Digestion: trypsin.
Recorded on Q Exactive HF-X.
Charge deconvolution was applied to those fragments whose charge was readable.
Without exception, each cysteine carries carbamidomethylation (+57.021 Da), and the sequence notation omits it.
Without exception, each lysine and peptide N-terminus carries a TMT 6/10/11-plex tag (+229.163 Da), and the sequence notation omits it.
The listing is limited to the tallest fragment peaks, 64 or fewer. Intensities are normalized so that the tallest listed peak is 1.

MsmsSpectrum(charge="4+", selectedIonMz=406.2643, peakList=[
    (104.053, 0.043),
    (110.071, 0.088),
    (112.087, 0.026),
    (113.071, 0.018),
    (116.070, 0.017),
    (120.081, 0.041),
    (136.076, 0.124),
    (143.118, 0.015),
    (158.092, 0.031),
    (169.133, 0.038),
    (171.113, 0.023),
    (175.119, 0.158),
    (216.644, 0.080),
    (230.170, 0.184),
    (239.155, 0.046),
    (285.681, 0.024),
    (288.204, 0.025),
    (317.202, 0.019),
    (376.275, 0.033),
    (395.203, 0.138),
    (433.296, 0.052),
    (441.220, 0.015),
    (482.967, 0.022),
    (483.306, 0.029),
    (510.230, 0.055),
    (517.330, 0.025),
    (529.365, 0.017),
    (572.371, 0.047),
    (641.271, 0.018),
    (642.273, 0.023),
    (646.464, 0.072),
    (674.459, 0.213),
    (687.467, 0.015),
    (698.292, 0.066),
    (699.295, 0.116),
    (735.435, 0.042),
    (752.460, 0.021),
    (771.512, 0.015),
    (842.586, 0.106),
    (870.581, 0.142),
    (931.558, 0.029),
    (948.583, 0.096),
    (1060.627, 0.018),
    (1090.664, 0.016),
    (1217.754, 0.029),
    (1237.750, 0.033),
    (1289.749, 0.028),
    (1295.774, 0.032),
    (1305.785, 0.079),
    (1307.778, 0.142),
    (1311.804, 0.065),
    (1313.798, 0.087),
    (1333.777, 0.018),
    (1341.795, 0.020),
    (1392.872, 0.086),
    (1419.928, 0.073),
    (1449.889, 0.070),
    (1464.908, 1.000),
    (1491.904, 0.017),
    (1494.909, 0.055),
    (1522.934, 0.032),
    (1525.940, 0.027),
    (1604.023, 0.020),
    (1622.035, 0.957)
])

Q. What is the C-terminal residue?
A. That is arginine (R).

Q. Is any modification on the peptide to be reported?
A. The answer is no.

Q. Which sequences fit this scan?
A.
  SKPVYGKR: very high

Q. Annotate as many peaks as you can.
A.
112.087,Imm-R-NH3
136.076,Imm-Y
158.092,y1-NH3
175.119,y1
230.170,whole tag
317.202,b1
517.330,b5(2+)
572.371,y3-NH3
646.464,a2
674.459,b2
735.435,y4-NH3
752.460,y4
771.512,b3
842.586,a4
870.581,b4
931.558,y6-NH3
948.583,y6
1090.664,b6
1622.035,prec

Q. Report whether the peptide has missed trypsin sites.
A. Missed cleavage count: 1; located after K7.